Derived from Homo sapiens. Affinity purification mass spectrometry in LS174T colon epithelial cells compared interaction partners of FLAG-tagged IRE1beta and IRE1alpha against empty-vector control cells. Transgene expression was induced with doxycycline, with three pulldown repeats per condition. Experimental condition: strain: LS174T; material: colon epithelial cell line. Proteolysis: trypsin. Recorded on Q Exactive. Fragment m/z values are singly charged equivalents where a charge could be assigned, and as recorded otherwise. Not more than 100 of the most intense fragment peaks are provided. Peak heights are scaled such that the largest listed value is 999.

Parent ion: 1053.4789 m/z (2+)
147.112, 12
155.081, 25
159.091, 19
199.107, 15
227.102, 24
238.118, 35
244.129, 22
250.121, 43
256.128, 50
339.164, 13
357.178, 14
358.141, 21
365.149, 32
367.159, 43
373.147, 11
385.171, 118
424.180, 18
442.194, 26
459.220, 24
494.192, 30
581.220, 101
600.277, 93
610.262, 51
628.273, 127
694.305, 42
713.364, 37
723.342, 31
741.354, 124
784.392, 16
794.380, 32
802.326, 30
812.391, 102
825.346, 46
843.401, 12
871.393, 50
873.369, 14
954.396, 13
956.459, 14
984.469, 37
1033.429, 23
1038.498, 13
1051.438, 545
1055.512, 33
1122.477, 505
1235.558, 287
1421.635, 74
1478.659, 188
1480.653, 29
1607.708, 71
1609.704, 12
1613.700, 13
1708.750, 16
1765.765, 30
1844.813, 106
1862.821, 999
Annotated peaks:
  1862.821 y(17)
  1051.438 y(9)
  1122.477 y(10)
  1235.558 y(11)
  1478.659 y(13)
  628.273 int. PGTEGW
  385.171 int. PGTE
  1844.813 y(17)-H2O
  581.220 y(5)
  1421.635 y(12)
  1607.708 y(14)
  256.128 int. PGT
  871.393 b(9)
  825.346 y(7)
  250.121 y(2)
  694.305 y(6)
  984.469 b(10)
  238.118 int. PGT-H2O
  1055.512 b(11)
  365.149 y(3)
  1765.765 y(16)
  494.192 y(4)
  442.194 int. PGTEG
  155.081 int. PG
  227.102 int. PE
  1033.429 y(9)-H2O
  244.129 b(3)
  358.141 int. PEM
  159.091 imm(W)
  1708.750 y(15)
  199.107 int. PE-CO
  954.396 y(8)
  147.112 y(1)
  843.401 a(9)
  373.147 int. EGW
Proposed peptides:
* SGVPGTEGWIAPEMLSEDCK [99%]
Formula: C90H140N22O32S2 | Precursor error: -0.6 ppm | Bonds covered: 17 of 19 | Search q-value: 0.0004 | Protein: Serine/threonine-protein kinase/endoribonuclease IRE1 (ERN1, O75460) | Protein positions: 729-748 | Observed mass: 2104.943 Da | Order not fixed by the main ion series: S1-V3